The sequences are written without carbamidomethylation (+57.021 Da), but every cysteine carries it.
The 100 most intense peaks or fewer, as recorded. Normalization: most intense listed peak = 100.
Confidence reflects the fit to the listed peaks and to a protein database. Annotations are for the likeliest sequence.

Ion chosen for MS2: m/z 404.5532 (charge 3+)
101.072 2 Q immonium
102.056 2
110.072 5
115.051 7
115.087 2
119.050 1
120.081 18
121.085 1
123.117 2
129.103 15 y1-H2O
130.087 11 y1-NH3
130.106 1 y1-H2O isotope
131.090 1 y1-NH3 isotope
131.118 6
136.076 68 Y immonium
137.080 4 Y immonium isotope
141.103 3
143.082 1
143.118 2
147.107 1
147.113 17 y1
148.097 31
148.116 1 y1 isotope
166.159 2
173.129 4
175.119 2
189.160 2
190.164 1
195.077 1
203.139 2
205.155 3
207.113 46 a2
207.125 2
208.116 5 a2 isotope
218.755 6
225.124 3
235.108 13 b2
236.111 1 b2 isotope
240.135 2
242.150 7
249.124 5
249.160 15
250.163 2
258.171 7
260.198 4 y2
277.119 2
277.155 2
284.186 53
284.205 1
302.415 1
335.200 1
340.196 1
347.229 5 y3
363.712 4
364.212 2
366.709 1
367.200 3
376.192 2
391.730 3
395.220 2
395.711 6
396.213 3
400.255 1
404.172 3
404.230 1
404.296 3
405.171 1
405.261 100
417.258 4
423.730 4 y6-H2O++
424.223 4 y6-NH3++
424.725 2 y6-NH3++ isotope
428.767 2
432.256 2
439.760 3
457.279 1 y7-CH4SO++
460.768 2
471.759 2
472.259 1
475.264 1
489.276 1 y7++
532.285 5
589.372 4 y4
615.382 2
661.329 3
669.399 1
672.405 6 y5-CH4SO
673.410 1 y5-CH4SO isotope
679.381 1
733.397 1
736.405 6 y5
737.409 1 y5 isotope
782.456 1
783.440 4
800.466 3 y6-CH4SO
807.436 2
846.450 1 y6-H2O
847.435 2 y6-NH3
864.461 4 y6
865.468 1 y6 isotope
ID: AYIQM(ox)K(gg)SLK
Confidence: 99%
Precursor mass error: -0.2 ppm
Matched intensity: 38%
Cleavages seen: 7 of 8
From protein: CCR4-NOT transcription complex subunit 10 (CNOT10, Q9H9A5)
Order not fixed by the main ion series: A1-Y2

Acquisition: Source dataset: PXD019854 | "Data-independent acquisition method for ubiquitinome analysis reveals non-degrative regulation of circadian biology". Species: Homo sapiens. The sample: strain: U2OS; material: cells; treatment: MG132 (proteasome inhibitor); dose: 10 µM; time: 4 h; medium: DMEM with 10% fetal bovine serum; extract: diGly (K-ε-GG) antibody enrichment; fraction: pool P2. Digestion of the proteins employed trypsin. Spectra from Q Exactive, fragmentation method HCD.